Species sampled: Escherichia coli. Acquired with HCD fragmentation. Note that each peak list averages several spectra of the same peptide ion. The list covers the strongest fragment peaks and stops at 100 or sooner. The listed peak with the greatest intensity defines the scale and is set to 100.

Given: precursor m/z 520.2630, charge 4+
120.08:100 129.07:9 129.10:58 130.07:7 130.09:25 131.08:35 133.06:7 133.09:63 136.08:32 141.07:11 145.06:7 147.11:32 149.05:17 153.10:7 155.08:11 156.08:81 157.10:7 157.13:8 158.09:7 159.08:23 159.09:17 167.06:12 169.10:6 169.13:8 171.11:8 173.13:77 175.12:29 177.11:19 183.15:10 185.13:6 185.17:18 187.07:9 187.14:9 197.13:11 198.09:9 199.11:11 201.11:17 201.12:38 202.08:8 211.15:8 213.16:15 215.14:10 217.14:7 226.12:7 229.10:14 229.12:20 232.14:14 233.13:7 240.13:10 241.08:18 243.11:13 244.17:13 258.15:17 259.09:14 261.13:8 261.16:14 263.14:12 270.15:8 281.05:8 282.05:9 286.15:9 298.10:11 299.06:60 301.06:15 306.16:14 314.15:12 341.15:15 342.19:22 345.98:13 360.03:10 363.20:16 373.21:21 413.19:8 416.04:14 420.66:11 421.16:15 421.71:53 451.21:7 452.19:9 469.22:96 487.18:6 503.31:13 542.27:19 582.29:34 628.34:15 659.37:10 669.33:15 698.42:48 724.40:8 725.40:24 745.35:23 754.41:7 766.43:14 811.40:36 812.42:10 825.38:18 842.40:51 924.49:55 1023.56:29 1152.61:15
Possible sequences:
1. SAFVHPTAIVEEGASIGANAH (prob. 99%)
Molecular formula: C91H140N26O30
Calculated monoisotopic mass: 2077.0229 Da
Backbone bonds with an ion: 10 of 20
Order taken from the database: S1-A2, F3-H5, P6-I9, E12-A14, G17-A18, N19-A20
Matched peaks: 120.08 = F immonium, 131.08 = a2, 141.07 = b2-H2O, 156.08 = y1, 159.08 = b2, 198.09 = y4-NH3^2, 240.13 = int(SIG-H2O), 243.11 = int(GAN), 258.15 = int(SIG), 270.15 = int(PTA), 314.15 = int(GANA), 341.15 = y3, 452.19 = y5-NH3, 469.22 = y5, 542.27 = b5, 582.29 = y6, 669.33 = y7, 924.49 = b9, 1023.56 = b10, 1152.61 = b11